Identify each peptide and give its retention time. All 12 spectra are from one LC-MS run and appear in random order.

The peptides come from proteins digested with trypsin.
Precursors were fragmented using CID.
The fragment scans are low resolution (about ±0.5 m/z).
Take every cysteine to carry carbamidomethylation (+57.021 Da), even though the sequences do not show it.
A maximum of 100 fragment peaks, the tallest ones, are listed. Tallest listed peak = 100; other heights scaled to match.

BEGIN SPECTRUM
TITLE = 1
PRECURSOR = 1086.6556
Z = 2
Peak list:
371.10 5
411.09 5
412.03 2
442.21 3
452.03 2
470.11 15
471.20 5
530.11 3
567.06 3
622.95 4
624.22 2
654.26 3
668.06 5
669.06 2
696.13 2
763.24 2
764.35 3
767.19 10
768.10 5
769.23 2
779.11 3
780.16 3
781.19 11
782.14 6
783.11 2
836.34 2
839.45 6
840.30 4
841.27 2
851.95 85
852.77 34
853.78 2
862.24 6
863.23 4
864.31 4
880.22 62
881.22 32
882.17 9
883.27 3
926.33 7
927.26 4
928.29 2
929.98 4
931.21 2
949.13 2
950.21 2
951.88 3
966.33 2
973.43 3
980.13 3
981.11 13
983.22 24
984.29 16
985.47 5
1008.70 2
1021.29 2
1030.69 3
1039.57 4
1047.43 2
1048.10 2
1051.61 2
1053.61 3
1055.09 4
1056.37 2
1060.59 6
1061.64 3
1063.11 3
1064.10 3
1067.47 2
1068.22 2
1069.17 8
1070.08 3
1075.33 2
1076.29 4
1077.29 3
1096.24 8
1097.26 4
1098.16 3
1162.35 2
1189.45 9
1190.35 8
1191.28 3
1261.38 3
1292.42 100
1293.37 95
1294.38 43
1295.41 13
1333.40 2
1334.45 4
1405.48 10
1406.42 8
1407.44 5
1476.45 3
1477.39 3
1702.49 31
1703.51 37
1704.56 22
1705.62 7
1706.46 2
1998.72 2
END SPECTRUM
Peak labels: {"371.10": "b4", "452.03": "b5-H2O", "470.11": "b5", "471.20": "b5+i", "530.11": "y4", "567.06": "b6", "668.06": "a7", "696.13": "b7", "767.19": "b8", "768.10": "b8+i", "851.95": "y16(2+)", "862.24": "b9-H2O", "863.23": "b9-H2O+i", "880.22": "b9", "881.22": "b9+i", "926.33": "y8", "927.26": "y8+i", "929.98": "y18(2+)", "966.33": "y9-NH3", "983.22": "y9", "984.29": "y9+i", "1076.29": "b11", "1077.29": "b11+i", "1096.24": "y10", "1097.26": "y10+i", "1189.45": "b12", "1190.35": "b12+i", "1292.42": "y12", "1293.37": "y12+i", "1333.40": "b14", "1405.48": "y13", "1406.42": "y13+i"}
Peptide call: IVTGVPEAIPVIGSPLVELLR, 99%
RT (min): 94.1

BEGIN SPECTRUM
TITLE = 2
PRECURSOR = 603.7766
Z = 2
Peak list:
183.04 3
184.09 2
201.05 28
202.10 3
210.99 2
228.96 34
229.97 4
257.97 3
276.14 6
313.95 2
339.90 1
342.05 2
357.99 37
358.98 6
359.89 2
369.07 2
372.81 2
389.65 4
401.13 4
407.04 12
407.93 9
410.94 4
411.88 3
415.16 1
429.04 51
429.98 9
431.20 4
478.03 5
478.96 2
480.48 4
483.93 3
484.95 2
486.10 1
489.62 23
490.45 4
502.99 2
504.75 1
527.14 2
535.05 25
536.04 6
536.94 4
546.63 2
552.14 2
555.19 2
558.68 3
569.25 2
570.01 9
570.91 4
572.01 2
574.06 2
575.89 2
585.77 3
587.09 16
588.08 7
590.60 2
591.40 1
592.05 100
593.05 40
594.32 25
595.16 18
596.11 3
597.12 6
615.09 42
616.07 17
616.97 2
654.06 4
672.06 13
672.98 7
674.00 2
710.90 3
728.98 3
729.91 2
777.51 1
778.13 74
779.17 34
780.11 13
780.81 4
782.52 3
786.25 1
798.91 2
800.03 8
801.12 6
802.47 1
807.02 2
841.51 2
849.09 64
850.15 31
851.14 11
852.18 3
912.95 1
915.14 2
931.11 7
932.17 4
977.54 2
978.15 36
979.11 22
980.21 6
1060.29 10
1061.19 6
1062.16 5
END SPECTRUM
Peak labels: {"201.05": "a2", "228.96": "b2", "257.97": "y2-H2O", "357.99": "b3", "358.98": "b3+i", "389.65": "y7(2+)", "407.04": "y3", "410.94": "b4-H2O", "429.04": "b4", "429.98": "b4+i", "478.03": "y4", "489.62": "y9(2+)", "535.05": "y5", "536.04": "y5+i", "587.09": "a5", "592.05": "y6", "593.05": "y6+i", "597.12": "b5-H2O", "615.09": "b5", "616.07": "b5+i", "654.06": "b6-H2O", "672.06": "b6", "672.98": "b6+i", "778.13": "y7", "779.17": "y7+i", "800.03": "b8", "849.09": "y8", "850.15": "y8+i", "978.15": "y9", "979.11": "y9+i", "1060.29": "b10", "1061.19": "b10+i"}
Peptide call: DLEAWGGAMEK, 99%
RT (min): 49.7

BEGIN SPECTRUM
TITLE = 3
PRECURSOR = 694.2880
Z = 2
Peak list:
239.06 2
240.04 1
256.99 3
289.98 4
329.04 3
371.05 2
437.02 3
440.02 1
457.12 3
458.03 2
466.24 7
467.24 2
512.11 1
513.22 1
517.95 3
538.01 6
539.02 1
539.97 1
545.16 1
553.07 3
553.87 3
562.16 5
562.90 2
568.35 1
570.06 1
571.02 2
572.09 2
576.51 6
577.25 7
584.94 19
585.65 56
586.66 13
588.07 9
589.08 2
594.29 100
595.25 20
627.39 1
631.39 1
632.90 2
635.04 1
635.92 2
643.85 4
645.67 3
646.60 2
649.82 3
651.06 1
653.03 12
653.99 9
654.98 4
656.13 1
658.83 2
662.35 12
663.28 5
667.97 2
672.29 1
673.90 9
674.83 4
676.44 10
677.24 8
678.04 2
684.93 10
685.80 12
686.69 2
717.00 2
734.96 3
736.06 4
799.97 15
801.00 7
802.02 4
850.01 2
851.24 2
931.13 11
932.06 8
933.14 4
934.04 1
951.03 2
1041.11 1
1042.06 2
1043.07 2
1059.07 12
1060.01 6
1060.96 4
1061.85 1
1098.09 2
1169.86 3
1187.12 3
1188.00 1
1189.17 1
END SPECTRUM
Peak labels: {"289.98": "y2", "329.04": "b3", "437.02": "y3", "457.12": "b4", "538.01": "y4", "539.02": "y4+i", "584.94": "y9-H2O(2+)", "588.07": "b5", "589.08": "b5+i", "594.29": "y9(2+)", "653.03": "y5", "684.93": "precursor-H2O(2+)", "799.97": "y6", "801.00": "y6+i", "850.01": "b7", "931.13": "y7", "1059.07": "y8", "1060.01": "y8+i"}
Peptide call: TVQQMM[+15.9949]DTM[+15.9949]DR, 99%
RT (min): 21.9

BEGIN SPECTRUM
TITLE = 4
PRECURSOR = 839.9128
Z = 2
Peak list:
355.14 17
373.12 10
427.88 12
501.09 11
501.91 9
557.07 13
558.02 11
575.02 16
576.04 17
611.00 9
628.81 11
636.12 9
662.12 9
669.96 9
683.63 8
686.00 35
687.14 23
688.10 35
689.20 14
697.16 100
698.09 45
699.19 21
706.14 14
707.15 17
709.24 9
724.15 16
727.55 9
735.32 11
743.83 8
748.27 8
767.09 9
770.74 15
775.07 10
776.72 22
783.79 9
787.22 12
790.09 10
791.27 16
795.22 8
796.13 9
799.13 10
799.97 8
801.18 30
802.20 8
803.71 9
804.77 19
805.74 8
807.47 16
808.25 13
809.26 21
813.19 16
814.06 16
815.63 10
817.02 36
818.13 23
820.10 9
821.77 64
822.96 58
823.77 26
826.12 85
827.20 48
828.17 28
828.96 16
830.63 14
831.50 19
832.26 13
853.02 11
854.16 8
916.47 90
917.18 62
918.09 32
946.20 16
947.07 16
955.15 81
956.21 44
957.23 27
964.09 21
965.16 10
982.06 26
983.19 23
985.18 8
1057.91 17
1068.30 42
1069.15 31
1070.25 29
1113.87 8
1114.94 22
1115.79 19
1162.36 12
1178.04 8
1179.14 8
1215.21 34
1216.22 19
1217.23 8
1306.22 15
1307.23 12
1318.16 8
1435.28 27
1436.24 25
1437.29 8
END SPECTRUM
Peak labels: {"501.09": "y4", "611.00": "b6", "697.16": "y6", "698.09": "y6+i", "706.14": "b7-H2O", "709.24": "y12(2+)", "724.15": "b7", "743.83": "y13-H2O(2+)", "796.13": "y14(2+)", "826.12": "y7", "827.20": "y7+i", "830.63": "precursor-H2O(2+)", "853.02": "b8", "955.15": "y8", "956.21": "y8+i", "964.09": "b9-H2O", "965.16": "b9-H2O+i", "982.06": "b9", "1068.30": "y9", "1069.15": "y9+i", "1215.21": "y10", "1216.22": "y10+i"}
Peptide call: SSSTTFLEEPVQEPK, 99%
RT (min): 45.9

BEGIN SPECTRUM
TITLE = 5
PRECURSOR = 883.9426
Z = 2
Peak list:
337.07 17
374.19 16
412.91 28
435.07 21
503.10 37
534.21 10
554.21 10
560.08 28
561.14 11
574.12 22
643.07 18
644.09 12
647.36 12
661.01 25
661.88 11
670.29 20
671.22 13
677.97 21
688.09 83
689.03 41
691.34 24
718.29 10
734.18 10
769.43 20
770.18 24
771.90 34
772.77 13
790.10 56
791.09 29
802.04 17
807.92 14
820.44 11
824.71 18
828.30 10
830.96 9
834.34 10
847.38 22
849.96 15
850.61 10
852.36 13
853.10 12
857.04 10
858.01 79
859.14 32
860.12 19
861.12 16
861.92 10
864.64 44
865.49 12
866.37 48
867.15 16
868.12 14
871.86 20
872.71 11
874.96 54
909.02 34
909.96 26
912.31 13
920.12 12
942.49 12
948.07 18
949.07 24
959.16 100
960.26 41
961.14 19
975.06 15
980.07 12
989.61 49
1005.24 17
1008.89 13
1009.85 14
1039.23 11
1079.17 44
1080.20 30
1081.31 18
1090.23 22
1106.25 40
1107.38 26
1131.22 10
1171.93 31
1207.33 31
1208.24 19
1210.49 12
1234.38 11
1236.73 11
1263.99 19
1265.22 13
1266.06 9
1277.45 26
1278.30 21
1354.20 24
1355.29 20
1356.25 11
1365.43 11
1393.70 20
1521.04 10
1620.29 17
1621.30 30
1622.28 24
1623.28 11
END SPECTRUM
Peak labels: {"412.91": "b4", "503.10": "y4", "560.08": "b5", "561.14": "b5+i", "574.12": "y5", "643.07": "b6-H2O", "661.01": "b6", "661.88": "b6+i", "688.09": "y6", "689.03": "y6+i", "771.90": "y14(2+)", "790.10": "b7-H2O", "807.92": "b7", "828.30": "y15(2+)", "858.01": "y8", "859.14": "y8+i", "874.96": "precursor-H2O(2+)", "909.02": "b8", "948.07": "b9-H2O", "949.07": "b9-NH3", "959.16": "y9", "960.26": "y9+i", "1079.17": "b10", "1080.20": "b10+i", "1106.25": "y10", "1107.38": "y10+i", "1207.33": "y11", "1208.24": "y11+i", "1620.29": "b15"}
Peptide call: [-17.0265]-QIGMFTFTGLNAEQVK, 99%
RT (min): 87.4

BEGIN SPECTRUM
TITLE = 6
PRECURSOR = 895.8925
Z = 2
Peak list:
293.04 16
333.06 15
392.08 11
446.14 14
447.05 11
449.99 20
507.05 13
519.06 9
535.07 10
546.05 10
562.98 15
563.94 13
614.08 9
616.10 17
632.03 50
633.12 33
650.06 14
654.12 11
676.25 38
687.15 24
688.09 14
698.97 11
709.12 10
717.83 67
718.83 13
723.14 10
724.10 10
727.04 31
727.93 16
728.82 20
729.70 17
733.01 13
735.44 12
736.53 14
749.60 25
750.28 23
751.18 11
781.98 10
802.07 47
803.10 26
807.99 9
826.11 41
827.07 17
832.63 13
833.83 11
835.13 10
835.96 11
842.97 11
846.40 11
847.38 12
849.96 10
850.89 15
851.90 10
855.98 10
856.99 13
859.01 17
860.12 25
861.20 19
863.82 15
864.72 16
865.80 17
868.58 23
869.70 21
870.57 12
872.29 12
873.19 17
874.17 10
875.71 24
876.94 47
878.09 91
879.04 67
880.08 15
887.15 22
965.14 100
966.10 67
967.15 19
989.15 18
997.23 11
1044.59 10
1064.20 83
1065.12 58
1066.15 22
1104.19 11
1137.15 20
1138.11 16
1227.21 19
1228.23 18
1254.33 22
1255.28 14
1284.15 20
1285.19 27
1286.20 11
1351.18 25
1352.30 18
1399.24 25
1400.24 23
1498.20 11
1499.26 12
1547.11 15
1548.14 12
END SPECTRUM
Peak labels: {"392.08": "b3", "507.05": "b4", "546.05": "b5-H2O", "563.94": "b5", "614.08": "y10(2+)", "616.10": "y5", "687.15": "y6", "688.09": "y6+i", "698.97": "a6", "709.12": "b6-H2O", "727.04": "b6", "727.93": "b6+i", "749.60": "y13(2+)", "802.07": "y7", "803.10": "y7+i", "826.11": "b7", "827.07": "b7+i", "965.14": "y8", "966.10": "y8+i", "989.15": "b8", "1064.20": "y9", "1065.12": "y9+i", "1104.19": "b9", "1227.21": "y10", "1228.23": "y10+i", "1399.24": "y12", "1400.24": "y12+i"}
Peptide call: YEVDGYVYDANEEPK, 99%
RT (min): 47.5

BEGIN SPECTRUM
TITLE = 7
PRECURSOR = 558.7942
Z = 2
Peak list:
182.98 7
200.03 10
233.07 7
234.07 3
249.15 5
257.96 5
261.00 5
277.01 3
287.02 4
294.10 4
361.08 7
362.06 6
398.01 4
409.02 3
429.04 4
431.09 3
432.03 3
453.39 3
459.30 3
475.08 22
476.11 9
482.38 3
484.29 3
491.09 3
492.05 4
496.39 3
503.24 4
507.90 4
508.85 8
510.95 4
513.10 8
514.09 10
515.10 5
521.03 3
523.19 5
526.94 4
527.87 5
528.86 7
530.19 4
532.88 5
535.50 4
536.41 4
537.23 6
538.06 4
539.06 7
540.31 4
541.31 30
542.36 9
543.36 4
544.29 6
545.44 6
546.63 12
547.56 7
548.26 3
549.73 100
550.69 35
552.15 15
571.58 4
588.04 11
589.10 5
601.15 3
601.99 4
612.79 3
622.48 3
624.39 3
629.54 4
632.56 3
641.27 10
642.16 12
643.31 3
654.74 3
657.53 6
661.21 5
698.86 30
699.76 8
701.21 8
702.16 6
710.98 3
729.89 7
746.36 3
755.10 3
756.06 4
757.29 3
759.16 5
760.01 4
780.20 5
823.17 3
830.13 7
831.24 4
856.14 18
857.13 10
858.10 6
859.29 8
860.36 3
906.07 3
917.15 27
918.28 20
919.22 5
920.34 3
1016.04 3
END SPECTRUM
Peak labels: {"182.98": "b2-NH3", "200.03": "b2", "287.02": "b3", "361.08": "y2", "398.01": "b4-H2O", "475.08": "y3", "476.11": "y3+i", "514.09": "y8-H2O(2+)", "549.73": "precursor-H2O(2+)", "588.04": "y4", "589.10": "y4+i", "642.16": "b6", "643.31": "b6+i", "701.21": "y5", "917.15": "y7", "918.28": "y7+i"}
Peptide call: AQSELLNWR, 99%
RT (min): 47.6

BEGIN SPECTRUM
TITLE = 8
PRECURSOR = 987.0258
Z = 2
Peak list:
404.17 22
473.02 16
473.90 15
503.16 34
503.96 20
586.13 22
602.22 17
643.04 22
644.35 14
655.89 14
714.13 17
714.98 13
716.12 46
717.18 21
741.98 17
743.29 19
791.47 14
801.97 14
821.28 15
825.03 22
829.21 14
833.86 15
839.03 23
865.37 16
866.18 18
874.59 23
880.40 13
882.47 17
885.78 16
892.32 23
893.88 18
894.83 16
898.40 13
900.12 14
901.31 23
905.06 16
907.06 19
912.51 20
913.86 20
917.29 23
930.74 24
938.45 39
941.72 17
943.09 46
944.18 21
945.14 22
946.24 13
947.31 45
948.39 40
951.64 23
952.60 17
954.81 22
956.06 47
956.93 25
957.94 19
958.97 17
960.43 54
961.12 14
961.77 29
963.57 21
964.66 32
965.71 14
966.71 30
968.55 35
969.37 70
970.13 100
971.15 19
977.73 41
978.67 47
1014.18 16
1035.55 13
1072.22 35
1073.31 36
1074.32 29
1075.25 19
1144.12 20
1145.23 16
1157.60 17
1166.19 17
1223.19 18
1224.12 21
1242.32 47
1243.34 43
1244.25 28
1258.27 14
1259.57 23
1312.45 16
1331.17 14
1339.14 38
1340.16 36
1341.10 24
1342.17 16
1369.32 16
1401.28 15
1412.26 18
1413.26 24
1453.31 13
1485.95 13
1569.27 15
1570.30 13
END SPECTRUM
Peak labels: {"503.16": "y4", "602.22": "y5", "714.13": "b7-NH3", "716.12": "y6", "717.18": "y6+i", "821.28": "y15(2+)", "829.21": "y7", "901.31": "b9", "943.09": "y8", "944.18": "y8+i", "977.73": "precursor-H2O(2+)", "978.67": "precursor-NH3(2+)", "1072.22": "y9", "1144.12": "b11", "1145.23": "b11+i", "1242.32": "y11", "1243.34": "y11+i"}
Peptide call: APYTQGLGLENINVVTQR, 99%
RT (min): 61.9

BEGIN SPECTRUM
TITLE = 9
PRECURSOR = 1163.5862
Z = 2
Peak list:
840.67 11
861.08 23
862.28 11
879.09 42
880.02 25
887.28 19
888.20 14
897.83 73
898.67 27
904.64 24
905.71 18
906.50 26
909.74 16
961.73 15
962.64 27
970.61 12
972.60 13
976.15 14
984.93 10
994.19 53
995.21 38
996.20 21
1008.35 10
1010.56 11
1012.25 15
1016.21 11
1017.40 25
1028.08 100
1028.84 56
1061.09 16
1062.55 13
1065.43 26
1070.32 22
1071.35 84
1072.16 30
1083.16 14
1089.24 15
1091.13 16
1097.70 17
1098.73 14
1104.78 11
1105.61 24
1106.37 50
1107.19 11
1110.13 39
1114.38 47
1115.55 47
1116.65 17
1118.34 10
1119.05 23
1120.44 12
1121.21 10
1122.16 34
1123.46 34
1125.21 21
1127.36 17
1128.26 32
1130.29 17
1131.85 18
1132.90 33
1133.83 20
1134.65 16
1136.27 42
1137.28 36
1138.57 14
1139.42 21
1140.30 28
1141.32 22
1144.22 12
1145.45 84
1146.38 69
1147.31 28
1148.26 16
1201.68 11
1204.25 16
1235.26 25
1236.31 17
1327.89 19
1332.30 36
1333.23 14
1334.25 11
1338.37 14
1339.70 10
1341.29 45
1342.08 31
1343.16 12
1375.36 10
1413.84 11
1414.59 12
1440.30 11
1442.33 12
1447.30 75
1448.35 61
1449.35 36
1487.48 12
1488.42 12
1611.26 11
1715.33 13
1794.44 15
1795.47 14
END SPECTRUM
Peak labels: {"861.08": "b8-H2O", "862.28": "b8-H2O+i", "879.09": "b8", "880.02": "b8+i", "897.83": "y17(2+)", "976.15": "b9", "994.19": "y10", "995.21": "y10+i", "1028.08": "y19(2+)", "1071.35": "y20(2+)", "1091.13": "b10", "1122.16": "y11", "1204.25": "b11", "1235.26": "y12", "1236.31": "y12+i", "1332.30": "b12", "1333.23": "b12+i", "1447.30": "y14", "1448.35": "y14+i"}
Peptide call: ALSPYPSYPDLKPPTSPSPSQP, 99%
RT (min): 58.3

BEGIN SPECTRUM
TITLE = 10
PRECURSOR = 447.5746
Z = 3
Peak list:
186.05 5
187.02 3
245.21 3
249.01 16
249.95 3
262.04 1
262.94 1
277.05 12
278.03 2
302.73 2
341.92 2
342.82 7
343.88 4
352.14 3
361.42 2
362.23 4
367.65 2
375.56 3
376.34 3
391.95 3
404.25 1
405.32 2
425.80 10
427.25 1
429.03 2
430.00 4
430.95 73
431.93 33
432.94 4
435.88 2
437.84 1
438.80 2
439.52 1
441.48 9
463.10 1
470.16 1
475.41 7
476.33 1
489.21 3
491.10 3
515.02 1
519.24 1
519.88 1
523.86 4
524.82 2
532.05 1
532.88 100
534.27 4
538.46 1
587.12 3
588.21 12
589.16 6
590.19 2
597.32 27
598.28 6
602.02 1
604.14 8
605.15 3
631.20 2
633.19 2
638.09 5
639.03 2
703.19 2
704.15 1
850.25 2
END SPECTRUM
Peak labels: {"249.01": "a2", "277.05": "b2", "302.73": "y5(2+)", "352.14": "y6(2+)", "391.95": "b3", "425.80": "y7(2+)", "441.48": "precursor-H2O(3+)", "475.41": "y8(2+)", "489.21": "y4", "491.10": "b4", "532.88": "y9(2+)", "588.21": "y10-H2O(2+)", "597.32": "y10(2+)", "604.14": "y5", "605.15": "y5+i", "638.09": "b5", "639.03": "b5+i", "703.19": "y6", "704.15": "y6+i", "850.25": "y7"}
Peptide call: FEDVFVDTLKK, 99%
RT (min): 50.0

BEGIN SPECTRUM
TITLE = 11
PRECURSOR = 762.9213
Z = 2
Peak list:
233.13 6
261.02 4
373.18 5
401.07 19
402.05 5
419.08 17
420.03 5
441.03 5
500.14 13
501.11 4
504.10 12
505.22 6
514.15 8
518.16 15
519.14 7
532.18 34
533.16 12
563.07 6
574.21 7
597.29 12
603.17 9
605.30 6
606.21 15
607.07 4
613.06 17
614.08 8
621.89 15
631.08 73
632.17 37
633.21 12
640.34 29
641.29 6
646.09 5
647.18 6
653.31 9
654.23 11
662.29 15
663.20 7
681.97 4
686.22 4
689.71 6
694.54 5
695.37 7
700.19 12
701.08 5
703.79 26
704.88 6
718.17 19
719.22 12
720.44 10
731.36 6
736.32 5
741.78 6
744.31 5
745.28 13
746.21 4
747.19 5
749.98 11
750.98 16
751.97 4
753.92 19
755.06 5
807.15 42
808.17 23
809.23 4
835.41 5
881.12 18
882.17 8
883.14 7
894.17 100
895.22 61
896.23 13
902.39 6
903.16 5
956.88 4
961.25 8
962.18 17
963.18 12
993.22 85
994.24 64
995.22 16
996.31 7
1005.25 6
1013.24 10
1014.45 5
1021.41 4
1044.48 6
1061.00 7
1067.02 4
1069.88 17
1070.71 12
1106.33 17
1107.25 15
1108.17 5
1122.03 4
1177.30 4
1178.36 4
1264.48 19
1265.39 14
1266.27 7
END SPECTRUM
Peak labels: {"261.02": "b2", "401.07": "b4-H2O", "402.05": "b4-H2O+i", "419.08": "b4", "420.03": "b4+i", "504.10": "a5", "514.15": "b5-H2O", "532.18": "b5", "533.16": "b5+i", "563.07": "y5", "603.17": "a6", "613.06": "b6-H2O", "614.08": "b6-H2O+i", "631.08": "b6", "632.17": "b6+i", "700.19": "b7-H2O", "701.08": "b7-H2O+i", "718.17": "b7", "753.92": "precursor-H2O(2+)", "807.15": "y7", "808.17": "y7+i", "894.17": "y8", "895.22": "y8+i", "962.18": "b9", "963.18": "b9+i", "993.22": "y9", "994.24": "y9+i", "1106.33": "y10", "1107.25": "y10+i", "1177.30": "y11", "1178.36": "y11+i", "1264.48": "y12", "1265.39": "y12+i"}
Peptide call: FISAIVSPFSSIEK, 99%
RT (min): 69.6

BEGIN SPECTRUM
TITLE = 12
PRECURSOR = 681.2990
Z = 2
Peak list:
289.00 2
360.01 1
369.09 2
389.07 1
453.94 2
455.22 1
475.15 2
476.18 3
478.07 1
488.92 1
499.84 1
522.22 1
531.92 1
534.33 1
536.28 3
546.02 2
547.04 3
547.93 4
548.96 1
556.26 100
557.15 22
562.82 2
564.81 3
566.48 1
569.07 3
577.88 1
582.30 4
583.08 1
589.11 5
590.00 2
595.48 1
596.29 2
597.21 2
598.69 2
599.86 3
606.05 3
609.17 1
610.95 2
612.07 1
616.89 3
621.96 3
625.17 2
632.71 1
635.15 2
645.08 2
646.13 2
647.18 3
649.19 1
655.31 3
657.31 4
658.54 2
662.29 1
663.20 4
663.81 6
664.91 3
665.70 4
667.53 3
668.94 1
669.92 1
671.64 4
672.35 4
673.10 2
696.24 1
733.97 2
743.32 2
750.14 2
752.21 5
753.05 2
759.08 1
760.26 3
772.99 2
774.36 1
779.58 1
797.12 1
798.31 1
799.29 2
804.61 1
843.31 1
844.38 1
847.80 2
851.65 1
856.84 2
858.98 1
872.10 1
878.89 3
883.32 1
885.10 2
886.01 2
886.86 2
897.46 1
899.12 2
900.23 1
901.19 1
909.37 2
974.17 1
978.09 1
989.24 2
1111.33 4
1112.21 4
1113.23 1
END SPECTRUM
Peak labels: {"289.00": "y2", "475.15": "y3", "556.26": "y8(2+)", "589.11": "y4", "590.00": "y4+i", "752.21": "y5", "753.05": "y5+i", "1111.33": "y8"}
Peptide call: YSPDFYNWNR, 98%
RT (min): 53.5